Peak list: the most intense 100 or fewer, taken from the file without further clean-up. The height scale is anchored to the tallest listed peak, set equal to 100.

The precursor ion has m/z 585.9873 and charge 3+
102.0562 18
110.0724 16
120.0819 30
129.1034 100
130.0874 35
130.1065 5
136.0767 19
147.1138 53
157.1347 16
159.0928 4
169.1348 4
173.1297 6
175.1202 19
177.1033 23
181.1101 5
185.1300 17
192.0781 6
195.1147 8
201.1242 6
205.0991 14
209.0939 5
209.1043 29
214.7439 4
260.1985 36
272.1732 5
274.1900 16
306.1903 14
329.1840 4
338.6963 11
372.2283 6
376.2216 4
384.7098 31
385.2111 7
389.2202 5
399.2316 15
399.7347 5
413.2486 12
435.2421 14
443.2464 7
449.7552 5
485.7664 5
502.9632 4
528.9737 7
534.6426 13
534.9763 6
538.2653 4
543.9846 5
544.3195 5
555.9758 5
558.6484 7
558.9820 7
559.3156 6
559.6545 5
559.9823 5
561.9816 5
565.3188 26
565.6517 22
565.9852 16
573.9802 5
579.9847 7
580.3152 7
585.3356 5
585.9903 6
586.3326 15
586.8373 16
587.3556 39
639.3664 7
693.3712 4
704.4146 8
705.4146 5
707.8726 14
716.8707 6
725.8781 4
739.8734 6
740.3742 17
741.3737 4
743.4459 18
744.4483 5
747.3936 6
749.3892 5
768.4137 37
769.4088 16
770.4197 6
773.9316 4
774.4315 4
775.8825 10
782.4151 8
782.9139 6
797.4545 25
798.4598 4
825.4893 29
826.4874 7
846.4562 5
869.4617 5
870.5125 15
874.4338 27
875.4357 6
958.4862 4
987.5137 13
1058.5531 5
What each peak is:
y1 +K 147.11
y4 +AAS 376.22
y7 +EEI 747.39
y8 +V 846.46
y14^2+ 774.43
b2 +AH 209.10
b5 +SIQ(+0.98) 538.27
y1-H2O 129.10
y1-NH3 130.09
a2 181.11
precursor-H2O^3+ 579.98
E immonium 102.06
H immonium 110.07
y1-H2O isotope 130.11
precursor-H2O^3+ isotope 580.32
Peptide candidates:
#1 AHSIQ(+0.98)IMKVEEIAASK [high]
Modifications: deamidation on Q5
Theoretical neutral mass: 1754.9237 Da
Mass error: +9.3 ppm
Explained intensity: 24%
Protein: Large ribosomal subunit protein eL20 (RPL18A, Q02543)
Position in protein: 121-136
Protein's organism: Homo sapiens

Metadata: In terms of species, the sample is from Homo sapiens. The study identifies chromatin-bound proteins interacting with ARID1A, BRG1 and estrogen receptor alpha in MCF7 breast cancer cells, and with estrogen receptor alpha in ER-positive patient-derived xenografts, using RIME (rapid immunoprecipitation mass spectrometry of endogenous proteins). IgG pull-downs serve as controls, and xenograft samples were quantified by TMT-multiplexed qPLEX-RIME. Experimental condition: treatment: BRG1 immunoprecipitation; extract: chromatin-bound proteins (RIME); method: Q Exactive HF, data-dependent MS2, label-free. Protease used: trypsin. Precursors were fragmented using HCD.